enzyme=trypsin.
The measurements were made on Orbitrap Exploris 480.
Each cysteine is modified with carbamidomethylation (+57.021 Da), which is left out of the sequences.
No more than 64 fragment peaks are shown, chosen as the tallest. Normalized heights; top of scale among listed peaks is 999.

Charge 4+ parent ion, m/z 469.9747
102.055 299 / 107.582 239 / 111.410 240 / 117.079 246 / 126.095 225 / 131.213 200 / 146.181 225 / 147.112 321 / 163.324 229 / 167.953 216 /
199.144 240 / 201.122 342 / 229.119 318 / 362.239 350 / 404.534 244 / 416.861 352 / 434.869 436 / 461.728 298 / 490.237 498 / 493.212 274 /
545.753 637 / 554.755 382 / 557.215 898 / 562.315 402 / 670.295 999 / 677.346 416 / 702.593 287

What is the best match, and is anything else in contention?
M(+15.99)GHSGAIVEGSGTDAESKK [99%]

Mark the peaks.
- y1, 147.112
- y3, 362.239
- y5, 562.315
- y6, 677.346
- y9²⁺, 461.728
- y10²⁺, 490.237
- y11²⁺, 554.755
- b6, 557.215
- b7, 670.295
- y11-H2O²⁺, 545.753
- b6-CH4SO, 493.212
- internal VE-CO, 201.122
- internal VE, 229.119
- imm. E, 102.055

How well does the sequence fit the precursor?
Computed m/z 469.9731, giving +3.4 ppm error.